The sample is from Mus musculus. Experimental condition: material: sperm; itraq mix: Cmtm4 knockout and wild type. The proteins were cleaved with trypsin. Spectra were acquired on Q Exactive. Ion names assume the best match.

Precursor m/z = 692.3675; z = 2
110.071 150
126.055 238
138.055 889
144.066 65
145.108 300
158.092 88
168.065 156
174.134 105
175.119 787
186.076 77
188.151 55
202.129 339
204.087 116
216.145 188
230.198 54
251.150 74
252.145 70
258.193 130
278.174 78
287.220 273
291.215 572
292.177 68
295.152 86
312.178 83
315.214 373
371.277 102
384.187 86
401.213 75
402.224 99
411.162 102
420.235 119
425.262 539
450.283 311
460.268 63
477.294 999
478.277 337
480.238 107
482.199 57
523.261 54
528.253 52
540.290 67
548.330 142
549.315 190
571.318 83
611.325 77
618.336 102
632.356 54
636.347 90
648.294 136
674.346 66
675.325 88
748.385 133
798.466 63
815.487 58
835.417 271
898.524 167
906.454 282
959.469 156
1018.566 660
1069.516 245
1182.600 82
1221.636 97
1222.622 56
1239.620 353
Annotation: 175.119 y_1+ | 312.178 y_2+ | 425.262 y_3+ | 540.290 y_4+ | 611.325 y_5+ | 748.385 y_6+ | 835.417 y_7+ | 906.454 y_8+ | 1069.516 y_9+ | 1182.600 y_10+ | 202.129 b_1+ | 315.214 b_2+ | 478.277 b_3+ | 549.315 b_4+ | 636.347 b_5+ | 959.469 b_8+ | 480.238 b_8++ | 158.092 y_1-NH3+ | 295.152 y_2-NH3+ | 523.261 y_4-NH3+ | 460.268 b_3-H2O+ | 618.336 b_5-H2O+ | 174.134 a_1+ | 287.220 a_2+ | 450.283 a_3+ | 251.150 LH internal | 411.162 SHAD internal | 110.071 imm. H | 145.108 intact tag
Proposed sequence: [+144.1021]-GLYASHADLHR
Match probability: 99%
Theoretical neutral mass: 1382.7177 Da; Error: +2.0 ppm; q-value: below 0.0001; Order not fixed by the main ion series: none